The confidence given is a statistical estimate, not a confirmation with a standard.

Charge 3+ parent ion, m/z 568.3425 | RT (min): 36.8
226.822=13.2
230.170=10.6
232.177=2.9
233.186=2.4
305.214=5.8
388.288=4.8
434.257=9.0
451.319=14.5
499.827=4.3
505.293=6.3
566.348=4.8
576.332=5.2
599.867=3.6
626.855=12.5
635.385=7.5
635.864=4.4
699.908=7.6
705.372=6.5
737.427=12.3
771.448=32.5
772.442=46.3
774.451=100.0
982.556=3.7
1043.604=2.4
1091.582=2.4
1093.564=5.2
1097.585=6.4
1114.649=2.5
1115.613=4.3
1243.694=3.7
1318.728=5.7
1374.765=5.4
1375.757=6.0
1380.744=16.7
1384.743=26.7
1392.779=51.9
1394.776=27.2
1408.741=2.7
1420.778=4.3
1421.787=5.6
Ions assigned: 451.319 -> y1 | 566.348 -> y2 | 499.827 -> y3^2 | 599.867 -> y5^2 | 635.385 -> y6^2 | 434.257 -> b1 | 505.293 -> b2 | 576.332 -> b3 | 705.372 -> b4 | 626.855 -> b6^2 | 305.214 -> tag ion
Likeliest peptide: (+304.21)-EAAEK(+304.21)DK(+304.21)
Probability: 0.90
Mods: a TMTpro tag on the N-terminus, a TMTpro tag on K5 and a TMTpro tag on K7 | Calculated mass: 1702.0083 Da | Cleavages seen: 6 of 6 | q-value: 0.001

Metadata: The enzyme used for digestion was trypsin. Data were collected on Orbitrap Fusion Lumos.